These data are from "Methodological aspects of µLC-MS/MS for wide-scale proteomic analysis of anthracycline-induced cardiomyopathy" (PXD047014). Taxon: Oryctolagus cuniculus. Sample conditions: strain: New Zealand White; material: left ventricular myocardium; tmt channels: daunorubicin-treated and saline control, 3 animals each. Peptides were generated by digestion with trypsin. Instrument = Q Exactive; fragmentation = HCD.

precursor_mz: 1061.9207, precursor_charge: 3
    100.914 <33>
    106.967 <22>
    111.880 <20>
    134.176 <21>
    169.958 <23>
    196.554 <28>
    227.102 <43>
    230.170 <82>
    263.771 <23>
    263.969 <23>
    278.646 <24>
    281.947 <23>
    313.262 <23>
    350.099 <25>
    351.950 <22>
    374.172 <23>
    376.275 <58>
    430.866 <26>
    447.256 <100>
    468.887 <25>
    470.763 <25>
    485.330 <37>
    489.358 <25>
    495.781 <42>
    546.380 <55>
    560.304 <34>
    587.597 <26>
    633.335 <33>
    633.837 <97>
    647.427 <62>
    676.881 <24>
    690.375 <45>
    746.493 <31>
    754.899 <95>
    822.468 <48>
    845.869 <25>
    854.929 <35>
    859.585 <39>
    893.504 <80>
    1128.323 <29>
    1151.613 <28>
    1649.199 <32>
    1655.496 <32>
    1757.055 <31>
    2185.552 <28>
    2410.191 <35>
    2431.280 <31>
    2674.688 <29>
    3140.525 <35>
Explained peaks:
376.275,y1 +K[TMT6plex]
489.358,y2 +I
546.380,y3 +G
647.427,y4 +T
746.493,y5 +V
859.585,y6 +L
485.330,b3 +[TMT6plex]-AAI
822.468,b6 +HAE
893.504,b7 +A
447.256,b7++
495.781,b8++ +P
560.304,b9++ +E
633.837,b10++ +F
690.375,b11++ +I
754.899,b12++ +E
854.929,b14-H2O++
227.102,internal-PE
374.172,internal-PEF
230.170,intact tag
Proposed sequence: [TMT6plex]-AAIHAEAPEFIEMSVEQEILVTGIK[TMT6plex]
Conf.: 99%
Mods: a TMT 6/10/11-plex tag on the N-terminus and a TMT 6/10/11-plex tag on K25
Calculated mass: 3182.7303 Da
Precursor error: +3.1 ppm
Backbone bonds with an ion: 14 of 24
Observed mass: 3182.740 Da
Peptide ends: one end was not made by the enzyme
Order not shown by the fragments: A1-I3, H4-E6, M13-I19